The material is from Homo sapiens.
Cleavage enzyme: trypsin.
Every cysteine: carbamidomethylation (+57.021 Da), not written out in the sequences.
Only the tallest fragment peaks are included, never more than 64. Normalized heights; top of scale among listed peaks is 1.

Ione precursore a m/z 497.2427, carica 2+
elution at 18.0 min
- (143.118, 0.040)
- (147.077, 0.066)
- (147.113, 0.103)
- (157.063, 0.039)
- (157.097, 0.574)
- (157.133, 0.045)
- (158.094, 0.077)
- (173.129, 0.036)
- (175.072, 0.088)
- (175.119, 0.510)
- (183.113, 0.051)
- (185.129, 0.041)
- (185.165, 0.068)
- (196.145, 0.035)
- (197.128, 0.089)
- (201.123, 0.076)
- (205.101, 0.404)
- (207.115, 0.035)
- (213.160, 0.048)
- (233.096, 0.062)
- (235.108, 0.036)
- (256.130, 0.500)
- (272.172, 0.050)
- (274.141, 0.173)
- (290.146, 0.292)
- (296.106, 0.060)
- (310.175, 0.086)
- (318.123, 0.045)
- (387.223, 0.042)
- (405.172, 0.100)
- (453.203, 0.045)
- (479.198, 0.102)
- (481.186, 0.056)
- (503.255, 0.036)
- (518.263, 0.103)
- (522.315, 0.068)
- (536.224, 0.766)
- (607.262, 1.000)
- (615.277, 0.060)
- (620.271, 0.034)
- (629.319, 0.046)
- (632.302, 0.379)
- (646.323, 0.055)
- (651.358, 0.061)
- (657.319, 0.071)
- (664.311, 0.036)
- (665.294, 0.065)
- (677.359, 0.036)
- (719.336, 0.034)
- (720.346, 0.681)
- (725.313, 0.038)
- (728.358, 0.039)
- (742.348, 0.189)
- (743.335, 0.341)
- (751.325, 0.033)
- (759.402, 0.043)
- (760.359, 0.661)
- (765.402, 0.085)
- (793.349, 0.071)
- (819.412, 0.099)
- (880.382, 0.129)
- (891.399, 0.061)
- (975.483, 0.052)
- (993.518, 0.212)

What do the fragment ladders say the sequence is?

From precursor m/z 497.2427 and charge 2+, the neutral mass comes to 992.471 Da.

y series read C-terminus first; origin at water plus a proton (19.018):
y1 175.119: +156.101 = R
y ion 479.198: +304.079 = an open gap
y ion 536.224: +57.026 = G
y ion 607.262: +71.038 = A
y ion 720.346: +113.084 = L/I
y ion 819.412: +99.066 = V
Subtracting the last y ion from MH+: 174.07 = tentatively S + S

Here is the b series, read from the N-terminus and starting from a proton (1.007):
b2 175.072: +174.065 = tentatively S + S
b3 274.141: +99.069 = V
b4 387.223: +113.082 = L/I

Partial sequence: [gap 174.065]VLAG[gap 304.079]R. Read L as L or I.

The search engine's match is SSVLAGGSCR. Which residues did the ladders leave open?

SS weighs 174.064, for the gap of 174.065.
GSC[+57.0215] weighs 304.084, for the gap of 304.079.
Whole peptide: calculated 992.471 Da, measured 992.471.

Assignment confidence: confident
Assigned peaks: y1 at 175.119, y4 at 479.198, y5 at 536.224, y6 at 607.262, y7 at 720.346, y8 at 819.412, b2 at 175.072, b3 at 274.141, b4 at 387.223, y1-NH3 at 158.094, y2-NH3 at 318.123, b2-H2O at 157.063, b3-H2O at 256.130, a2 at 147.077, internal-LA-CO at 157.133, internal-LA at 185.129, internal-VL-CO at 185.165, internal-VL at 213.160